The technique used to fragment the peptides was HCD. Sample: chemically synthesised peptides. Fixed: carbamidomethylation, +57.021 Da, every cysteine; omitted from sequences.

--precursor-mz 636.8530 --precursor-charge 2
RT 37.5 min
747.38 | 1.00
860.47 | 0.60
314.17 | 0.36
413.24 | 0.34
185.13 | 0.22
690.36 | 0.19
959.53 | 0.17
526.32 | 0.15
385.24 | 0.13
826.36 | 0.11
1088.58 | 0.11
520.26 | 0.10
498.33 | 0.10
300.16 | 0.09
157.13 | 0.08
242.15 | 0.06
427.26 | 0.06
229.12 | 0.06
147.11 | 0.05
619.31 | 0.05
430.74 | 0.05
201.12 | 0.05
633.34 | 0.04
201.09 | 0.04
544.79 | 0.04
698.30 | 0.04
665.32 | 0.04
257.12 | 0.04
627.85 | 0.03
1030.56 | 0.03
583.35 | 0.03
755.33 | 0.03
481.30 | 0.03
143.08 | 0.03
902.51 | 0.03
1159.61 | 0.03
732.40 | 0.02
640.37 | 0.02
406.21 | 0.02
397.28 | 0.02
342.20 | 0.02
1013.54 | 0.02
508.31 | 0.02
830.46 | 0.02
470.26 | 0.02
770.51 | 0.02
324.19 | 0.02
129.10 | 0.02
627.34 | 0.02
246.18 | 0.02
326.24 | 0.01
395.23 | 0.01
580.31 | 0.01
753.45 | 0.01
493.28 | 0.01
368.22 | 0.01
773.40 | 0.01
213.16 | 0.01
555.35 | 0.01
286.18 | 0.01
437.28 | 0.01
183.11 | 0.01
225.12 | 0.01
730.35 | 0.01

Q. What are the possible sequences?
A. LAEVLGGINCVK, probability 99%

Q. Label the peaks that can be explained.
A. 129.10 -> y1-H2O | 147.11 -> y1 | 157.13 -> a2 | 185.13 -> b2 | 201.09 -> internal-AE | 201.12 -> internal-EV-CO | 213.16 -> internal-VL | 229.12 -> internal-EV | 246.18 -> y2 | 286.18 -> a3 | 300.16 -> internal-AEV | 314.17 -> b3 | 324.19 -> internal-EVL-H2O | 342.20 -> internal-EVL | 385.24 -> a4 | 395.23 -> b4-H2O | 406.21 -> y3 | 413.24 -> b4 | 430.74 -> y8++ | 498.33 -> a5 | 508.31 -> b5-H2O | 520.26 -> y4 | 526.32 -> b5 | 544.79 -> y10++ | 555.35 -> a6 | 580.31 -> y11++ | 583.35 -> b6 | 627.85 -> p-H2O++ | 633.34 -> y5 | 640.37 -> b7 | 690.36 -> y6 | 730.35 -> y7-NH3 | 747.38 -> y7 | 753.45 -> b8 | 860.47 -> y8 | 959.53 -> y9 | 1088.58 -> y10 | 1159.61 -> y11

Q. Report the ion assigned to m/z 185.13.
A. The signal at m/z 185.13 is annotated b2: the first 2 residues (LA), charge 1+.

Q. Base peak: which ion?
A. Assignment for m/z 747.38: y7, i.e. the last 7 residues (GGINCVK), charge 1+.

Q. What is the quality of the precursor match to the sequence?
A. The calculated m/z is 636.8527, so the error is +0.5 ppm.